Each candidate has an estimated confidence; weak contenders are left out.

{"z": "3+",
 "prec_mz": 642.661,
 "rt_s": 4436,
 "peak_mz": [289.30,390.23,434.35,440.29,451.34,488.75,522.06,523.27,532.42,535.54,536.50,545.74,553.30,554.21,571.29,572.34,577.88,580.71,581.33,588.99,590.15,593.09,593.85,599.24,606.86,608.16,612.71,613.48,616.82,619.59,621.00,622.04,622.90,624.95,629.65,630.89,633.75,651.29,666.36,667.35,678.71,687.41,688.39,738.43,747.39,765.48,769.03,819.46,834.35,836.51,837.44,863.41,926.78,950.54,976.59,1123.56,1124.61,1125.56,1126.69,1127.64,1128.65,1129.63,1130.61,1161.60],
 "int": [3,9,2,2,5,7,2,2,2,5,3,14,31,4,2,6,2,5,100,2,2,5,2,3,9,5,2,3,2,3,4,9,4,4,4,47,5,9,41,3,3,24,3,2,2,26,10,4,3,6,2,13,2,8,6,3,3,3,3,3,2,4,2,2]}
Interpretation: [TMTpro]-C[Carbamidomethyl]ADPDLNAVLYTNR
Probability correct: 99%
Mods: a TMTpro tag on the N-terminus and carbamidomethylation on C1
Molecular formula: C76[13C]7H133N21[15N]2O27S
Calculated monoisotopic mass: 1924.9638 Da
Matched intensity: 69%
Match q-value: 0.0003
Species: Homo sapiens
Order taken from the database: C1-D3, P4-D5, N13-R14
What each peak is: {"y2": 289.30, "y3": 390.23, "y4": 553.30, "y5": 666.36, "y6": 765.48, "y7": 836.51, "y8": 950.54, "b3": 651.29, "b5": 863.41, "b6": 976.59, "b7 2+": 545.74, "b8": 1161.60, "b8 2+": 581.33, "b9 2+": 630.89, "b11 2+": 769.03, "y6-H2O": 747.39, "b8-H2O 2+": 572.34, "b9-H2O 2+": 622.04, "y4 13C": 554.21, "y5 13C": 667.35, "y7 13C": 837.44}

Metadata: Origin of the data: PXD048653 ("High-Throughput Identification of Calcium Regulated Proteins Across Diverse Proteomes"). The sample analysed here came from Homo sapiens. Conditions of this sample: strain: HEK293T; material: cell lysate, soluble fraction after heating; treatment: thermal gradient 42-62 °C (PISA); fraction: 2. Protein cleavage by trypsin. Spectra were recorded on Orbitrap Eclipse using CID fragmentation. Fragments were measured at unit resolution, so match them within 0.5 m/z.